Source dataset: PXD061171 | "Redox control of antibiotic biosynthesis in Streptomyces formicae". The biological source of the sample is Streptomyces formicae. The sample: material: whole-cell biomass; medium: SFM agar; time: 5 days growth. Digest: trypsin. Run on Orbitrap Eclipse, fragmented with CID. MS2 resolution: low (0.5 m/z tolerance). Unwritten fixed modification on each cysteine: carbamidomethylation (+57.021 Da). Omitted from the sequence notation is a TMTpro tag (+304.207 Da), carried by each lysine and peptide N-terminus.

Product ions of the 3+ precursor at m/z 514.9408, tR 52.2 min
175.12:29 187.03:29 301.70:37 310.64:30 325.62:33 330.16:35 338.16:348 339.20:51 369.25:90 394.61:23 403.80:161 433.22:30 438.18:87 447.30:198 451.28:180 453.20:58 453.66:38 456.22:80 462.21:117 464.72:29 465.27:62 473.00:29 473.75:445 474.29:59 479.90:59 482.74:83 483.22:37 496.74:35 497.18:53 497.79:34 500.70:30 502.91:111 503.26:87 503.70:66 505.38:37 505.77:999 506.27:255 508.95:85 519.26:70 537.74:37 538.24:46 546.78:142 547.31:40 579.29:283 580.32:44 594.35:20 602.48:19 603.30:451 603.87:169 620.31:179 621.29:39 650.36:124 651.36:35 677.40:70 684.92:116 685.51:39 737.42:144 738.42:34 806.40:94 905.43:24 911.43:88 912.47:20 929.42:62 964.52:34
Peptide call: DVTGESAQLYR
Reliability: confident, 99%
Formula: C60[13C]7H108N16[15N]2O23
Monoisotopic mass: 1541.8010 Da
Precursor mass error: -0.3 ppm
Intensity explained: 56%
Bond coverage: 9 of 10
Observed mass: 1541.801 Da
Residues whose order the peaks leave open: D1-V2
Peak annotations:
175.12,y1
338.16,y2
451.28,y3
579.29,y4
650.36,y5
325.62,y5²⁺
737.42,y6
369.25,y6²⁺
462.21,y8²⁺
519.26,b2
620.31,b3
677.40,b4
806.40,b5
403.80,b5²⁺
447.30,b6²⁺
964.52,b7
482.74,b7²⁺
546.78,b8²⁺
603.30,b9²⁺
684.92,b10²⁺
433.22,y3-H2O
905.43,y8-H2O
438.18,b6-H2O²⁺
473.75,b7-H2O²⁺
508.95,p-H2O³⁺
580.32,y4 13C
621.29,b3 13C
651.36,y5 13C
738.42,y6 13C